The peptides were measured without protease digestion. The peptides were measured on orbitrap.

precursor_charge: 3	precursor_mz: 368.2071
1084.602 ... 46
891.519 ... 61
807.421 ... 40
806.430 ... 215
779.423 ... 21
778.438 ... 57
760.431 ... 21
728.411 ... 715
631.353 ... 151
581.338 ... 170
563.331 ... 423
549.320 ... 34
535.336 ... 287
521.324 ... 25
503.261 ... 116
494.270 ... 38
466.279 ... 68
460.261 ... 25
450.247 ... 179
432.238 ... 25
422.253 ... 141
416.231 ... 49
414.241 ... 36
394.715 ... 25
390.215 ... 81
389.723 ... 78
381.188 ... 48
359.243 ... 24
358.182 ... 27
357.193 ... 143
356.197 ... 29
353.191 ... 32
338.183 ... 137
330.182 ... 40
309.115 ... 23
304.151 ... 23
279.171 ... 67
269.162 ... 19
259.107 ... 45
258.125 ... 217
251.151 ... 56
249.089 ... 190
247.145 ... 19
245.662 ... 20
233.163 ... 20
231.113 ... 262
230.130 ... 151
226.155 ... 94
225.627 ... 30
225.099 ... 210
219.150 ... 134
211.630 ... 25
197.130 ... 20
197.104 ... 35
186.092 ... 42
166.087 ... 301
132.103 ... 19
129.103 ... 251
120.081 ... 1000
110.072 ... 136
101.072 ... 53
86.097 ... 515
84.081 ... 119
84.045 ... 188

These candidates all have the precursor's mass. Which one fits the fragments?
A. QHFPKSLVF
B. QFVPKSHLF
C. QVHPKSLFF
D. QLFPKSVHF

QFVPKSHLF (B).

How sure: 99%
Matched peaks: 166.087: y1, 279.171: y2, 416.231: y3, 503.261: y4, 631.353: y5, 728.411: y6, 414.241: y7++, 356.197: y6-NH3++, 258.125: b2-H2O, 259.107: b2-NH3, 357.193: b3-H2O, 806.430: b7-H2O, 807.421: b7-NH3, 460.261: b8-H2O++, 101.072: a1, 197.104: SH-CO internal, 197.130: VP internal, 219.150: FV-CO internal, 225.099: SH internal, 226.155: PK internal, 247.145: FV internal, 251.151: HL internal, 338.183: SHL internal, 353.191: KSH internal, 450.247: PKSH internal, 466.279: KSHL internal, 563.331: PKSHL internal, 84.045: immonium Q-NH3, 84.081: immonium K-NH3, 86.097: immonium L/I, 110.072: immonium H, 120.081: immonium F